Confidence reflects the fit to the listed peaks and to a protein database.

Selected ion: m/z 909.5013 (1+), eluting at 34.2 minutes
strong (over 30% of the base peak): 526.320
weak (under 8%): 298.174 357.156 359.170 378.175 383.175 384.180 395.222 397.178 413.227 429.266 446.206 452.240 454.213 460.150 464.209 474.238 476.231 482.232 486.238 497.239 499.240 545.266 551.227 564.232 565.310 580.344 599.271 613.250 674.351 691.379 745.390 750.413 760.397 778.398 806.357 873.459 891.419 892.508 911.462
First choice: GPTQPPLSL [0.95]
Share of listed intensity explained: 67%
Bond coverage: 4 of 8
Protein match: Protein transport protein Sec16A (SEC16A, O15027)
Species: Homo sapiens
Observed mass: 908.494 Da
Residues whose order the peaks leave open: G1-Q4, P6-L7
Peak annotations: y5 526.320 | b7 691.379 | b8 778.398 | y4 429.266 | b4 384.180 | b8-18 760.397 | b5-17 464.209 | a8 750.413 | internal-PPLS 395.222 | b7-17 674.351 | internal-PLS 298.174

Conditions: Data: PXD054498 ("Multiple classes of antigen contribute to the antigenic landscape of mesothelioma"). The sample under study is from Homo sapiens. Sample details: material: pleural effusion cells; clinical group: epithelioid malignant pleural mesothelioma; extract: HLA class I peptides (W6/32 immunoprecipitation). There was no protease digestion in this experiment. The data come from Bruker Daltonics timsTOF series.